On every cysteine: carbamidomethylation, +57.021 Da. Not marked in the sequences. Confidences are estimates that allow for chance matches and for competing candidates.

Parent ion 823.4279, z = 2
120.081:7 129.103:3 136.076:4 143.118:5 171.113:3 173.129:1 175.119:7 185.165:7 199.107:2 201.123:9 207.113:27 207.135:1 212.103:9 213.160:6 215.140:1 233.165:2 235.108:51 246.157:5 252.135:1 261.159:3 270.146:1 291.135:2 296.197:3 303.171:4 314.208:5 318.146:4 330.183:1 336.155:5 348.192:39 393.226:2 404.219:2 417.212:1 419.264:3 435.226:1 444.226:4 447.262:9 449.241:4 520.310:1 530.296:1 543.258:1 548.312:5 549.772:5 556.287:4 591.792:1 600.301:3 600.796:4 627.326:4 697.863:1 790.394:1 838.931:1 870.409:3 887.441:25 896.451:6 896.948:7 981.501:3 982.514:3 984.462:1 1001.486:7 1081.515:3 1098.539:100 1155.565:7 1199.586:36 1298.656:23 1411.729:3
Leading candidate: SFIVTPNPYAYFAR (firm)
PTMs: none | Intensity explained: 86% | Backbone bonds with an ion: 12 of 13 | Source protein: UDP-3-O-acylglucosamine N-acyltransferase (lpxD, A0A119MMQ1) | Residues: 76-89 | Precursor neutral mass: 1644.841 Da | Order taken from the database: S1-F2
Fragment annotation:
175.119  y1+
246.157  y2+
393.226  y3+
556.287  y4+
627.326  y5+
790.394  y6+
887.441  y7+
444.226  y7++
1001.486  y8+
1098.539  y9+
549.772  y9++
1199.586  y10+
600.301  y10++
1298.656  y11+
1411.729  y12+
235.108  b2+
348.192  b3+
447.262  b4+
548.312  b5+
870.409  y7-NH3+
984.462  y8-NH3+
1081.515  y9-NH3+
697.863  y12-NH3++
330.183  b3-H2O+
530.296  b5-H2O+
207.113  a2+
419.264  a4+
520.310  a5+
171.113  int. TP-CO
173.129  int. VT-CO
185.165  int. IV-CO
199.107  int. TP
201.123  int. VT
212.103  int. PN
213.160  int. IV
233.165  int. FI-CO
261.159  int. FI
296.197  int. IVT-H2O
314.208  int. IVT
543.258  int. PNPYA
120.081  Imm-F
136.076  Imm-Y

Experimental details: The sample originates from Burkholderia sp. H5.7(2011). Two Burkholderia strains isolated from uranium-contaminated soil were grown in microcosms with or without uranyl nitrate to study how they cope with uranium stress. Cell proteomes from treated and untreated cultures at day 1, the time of maximum uranium depletion, were compared by label-free shotgun proteomics alongside genome sequencing. Cell pellets lysed in SDS buffer with freeze-thaw and bead beating; SDS-PAGE lanes cut into four sections, in-gel trypsin digestion; nanoLC C18 60 min gradient, Q Exactive HF data-dependent MS/MS; three technical replicates. Conditions of this sample: strain: SRS-46; genome: SAMN08567954; material: cells; treatment: untreated (no uranium); dose: 0 µM uranium; time: 1 day; medium: 4 M medium with 0.04% yeast extract. Digestion: trypsin.